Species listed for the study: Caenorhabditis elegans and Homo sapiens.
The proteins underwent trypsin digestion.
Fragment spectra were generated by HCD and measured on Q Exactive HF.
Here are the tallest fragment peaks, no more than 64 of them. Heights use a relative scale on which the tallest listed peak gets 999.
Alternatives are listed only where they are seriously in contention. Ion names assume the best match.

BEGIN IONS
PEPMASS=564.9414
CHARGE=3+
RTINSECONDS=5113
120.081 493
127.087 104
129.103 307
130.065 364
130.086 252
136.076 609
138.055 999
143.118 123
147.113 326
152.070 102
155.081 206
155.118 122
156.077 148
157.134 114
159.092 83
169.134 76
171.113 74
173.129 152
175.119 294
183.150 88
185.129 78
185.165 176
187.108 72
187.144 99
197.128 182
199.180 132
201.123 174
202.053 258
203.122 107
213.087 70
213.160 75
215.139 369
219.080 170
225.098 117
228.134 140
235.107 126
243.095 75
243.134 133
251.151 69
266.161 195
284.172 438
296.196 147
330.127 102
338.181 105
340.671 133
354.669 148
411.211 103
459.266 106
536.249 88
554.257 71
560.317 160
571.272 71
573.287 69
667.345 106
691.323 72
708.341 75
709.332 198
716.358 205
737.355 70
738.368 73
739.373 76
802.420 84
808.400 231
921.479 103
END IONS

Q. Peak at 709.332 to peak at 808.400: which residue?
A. The interval measures 99.068 and matches valine (V), residue mass 99.068.

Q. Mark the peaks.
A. Imm-Y (136.076); Imm-F (120.081); y2 (284.172); y1 (147.113); y1-H2O (129.103); y1-NH3 (130.086); y6 (808.400); b2-CH4SO (155.081); y5 (709.332); y2-H2O (266.161); b2 (219.080); internal LSH (338.181); y7 (921.479); y5-H2O (691.323); b6-CH4SO (571.272); y9++ (573.287)

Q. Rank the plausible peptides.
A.
#1 AM[Oxidation]ESLSHLVFYDHK [99%]